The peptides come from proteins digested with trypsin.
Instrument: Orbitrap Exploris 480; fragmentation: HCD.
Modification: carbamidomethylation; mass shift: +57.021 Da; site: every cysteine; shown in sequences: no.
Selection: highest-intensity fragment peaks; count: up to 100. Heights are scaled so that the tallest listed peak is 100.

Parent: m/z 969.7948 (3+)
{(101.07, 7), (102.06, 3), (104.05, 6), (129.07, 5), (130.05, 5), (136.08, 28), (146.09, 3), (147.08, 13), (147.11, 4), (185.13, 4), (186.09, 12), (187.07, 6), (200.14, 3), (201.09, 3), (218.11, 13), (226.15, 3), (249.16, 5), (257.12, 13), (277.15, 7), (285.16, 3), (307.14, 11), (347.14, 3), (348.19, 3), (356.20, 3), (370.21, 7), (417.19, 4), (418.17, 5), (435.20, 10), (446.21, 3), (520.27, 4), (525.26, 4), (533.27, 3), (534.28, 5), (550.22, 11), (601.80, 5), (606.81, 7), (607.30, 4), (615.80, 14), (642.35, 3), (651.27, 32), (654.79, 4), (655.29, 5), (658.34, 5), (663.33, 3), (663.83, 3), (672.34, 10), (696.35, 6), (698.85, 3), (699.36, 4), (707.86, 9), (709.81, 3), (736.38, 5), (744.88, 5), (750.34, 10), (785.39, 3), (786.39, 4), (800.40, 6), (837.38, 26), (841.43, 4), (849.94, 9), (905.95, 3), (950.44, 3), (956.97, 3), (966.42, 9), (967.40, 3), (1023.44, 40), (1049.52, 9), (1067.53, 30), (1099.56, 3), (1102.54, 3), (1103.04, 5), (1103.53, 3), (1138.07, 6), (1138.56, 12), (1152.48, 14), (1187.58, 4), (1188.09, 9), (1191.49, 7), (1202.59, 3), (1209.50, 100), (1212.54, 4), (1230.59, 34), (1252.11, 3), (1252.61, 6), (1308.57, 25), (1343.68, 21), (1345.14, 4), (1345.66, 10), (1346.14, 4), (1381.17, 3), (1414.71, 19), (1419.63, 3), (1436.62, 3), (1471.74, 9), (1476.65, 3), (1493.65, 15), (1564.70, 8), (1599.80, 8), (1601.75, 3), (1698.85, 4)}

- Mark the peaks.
  147.11: y1; 307.14: y2; 435.20: y3; 651.27: y5; 750.34: y6; 837.38: y7; 966.42: y8; 1023.44: y9; 1152.48: y10; 1209.50: y11; 1308.57: y12; 654.79: y12 2+; 1436.62: y13; 1493.65: y14; 1564.70: y15; 1345.14: y26 2+; 347.14: b4; 446.21: b5; 696.35: b7; 1067.53: b11; 534.28: b11 2+; 1230.59: b12; 615.80: b12 2+; 1343.68: b13; 672.34: b13 2+; 1414.71: b14; 707.86: b14 2+; 1471.74: b15; 736.38: b15 2+; 1599.80: b16; 800.40: b16 2+; 1698.85: b17; 849.94: b17 2+; 417.19: y3-H2O; 418.17: y3-NH3; 1191.49: y11-H2O; 709.81: y13-H2O 2+; 950.44: b10-H2O; 1049.52: b11-H2O; 525.26: b11-H2O 2+; 663.33: b13-H2O 2+; 663.83: b13-NH3 2+; 698.85: b14-H2O 2+; 699.36: b14-NH3 2+; 1202.59: a12; 129.07: internal-GA; 185.13: internal-LA; 186.09: internal-GQ; 187.07: internal-GE; 249.16: internal-YL-CO; 257.12: internal-AGQ; 277.15: internal-YL; 285.16: internal-GQV; 348.19: internal-YLA; 356.20: internal-AGQV; 370.21: internal-LAGQ; 101.07: Q immonium; 102.06: E immonium; 104.05: M immonium; 136.08: Y immonium; 655.29: y12 2+ isotope

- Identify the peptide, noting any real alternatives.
  1. MSGAVIHGNTVYLAGQVGEGESVTDQCK (99%)